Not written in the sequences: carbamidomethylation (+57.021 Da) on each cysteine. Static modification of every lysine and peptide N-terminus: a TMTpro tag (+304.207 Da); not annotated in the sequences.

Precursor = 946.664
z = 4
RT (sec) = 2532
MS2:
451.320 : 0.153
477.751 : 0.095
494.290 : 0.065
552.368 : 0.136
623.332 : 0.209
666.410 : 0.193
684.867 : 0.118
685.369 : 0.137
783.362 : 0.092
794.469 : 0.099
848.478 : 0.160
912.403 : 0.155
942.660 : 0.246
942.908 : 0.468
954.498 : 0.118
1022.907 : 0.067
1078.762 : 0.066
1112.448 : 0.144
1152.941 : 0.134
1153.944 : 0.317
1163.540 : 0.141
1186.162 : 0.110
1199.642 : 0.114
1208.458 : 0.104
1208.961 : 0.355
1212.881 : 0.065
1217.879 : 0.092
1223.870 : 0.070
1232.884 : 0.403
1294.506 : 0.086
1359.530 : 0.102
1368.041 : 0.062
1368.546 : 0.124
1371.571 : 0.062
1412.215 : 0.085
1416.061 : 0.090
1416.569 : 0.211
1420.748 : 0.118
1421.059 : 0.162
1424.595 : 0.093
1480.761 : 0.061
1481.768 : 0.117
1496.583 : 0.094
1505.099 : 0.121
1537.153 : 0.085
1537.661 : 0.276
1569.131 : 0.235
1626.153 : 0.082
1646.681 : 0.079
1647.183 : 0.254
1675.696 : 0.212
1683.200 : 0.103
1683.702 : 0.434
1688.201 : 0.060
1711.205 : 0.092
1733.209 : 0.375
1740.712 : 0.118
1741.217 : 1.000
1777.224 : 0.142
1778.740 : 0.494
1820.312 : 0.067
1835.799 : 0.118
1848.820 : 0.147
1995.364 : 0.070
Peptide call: DGECEDVDECAM(ox)GTHTCQPGFLCQNTK (prob. 90%)
Modified residues: oxidation on M12; Molecular formula: C140[13C]14H241N39[15N]4O57S5; Calculated mass: 3782.6236 Da; Bond coverage: 11 of 26; Organism: Homo sapiens; Observed mass: 3782.627 Da; Stretches of unproven order: D1-G2, D6-C17, P19-L22
Annotated peaks: c3 at 623.33, y3 at 666.41, c5 at 912.40, y1 at 451.32, y9^2 iso1 at 685.37, y2 at 552.37, c17^2 at 1152.94, y5 at 954.50, y9^2 at 684.87, z10+H at 1481.77, z7+H at 1199.64, b18^2 at 1208.46, y4 at 794.47, y5^2 at 477.75, c4 at 783.36, c2 at 494.29, z10 at 1480.76

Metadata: Organism of origin: Homo sapiens. Conditions of this sample: material: aortic valve leaflet; extract: guanidine HCl extract, glycopeptide enriched (HILIC-Z); multiplexed groups: control valve, noncalcified and calcified regions of diseased valve, pooled reference. Enzyme: trypsin. The instrument in this experiment was Orbitrap Ascend; ions were fragmented by EThcD.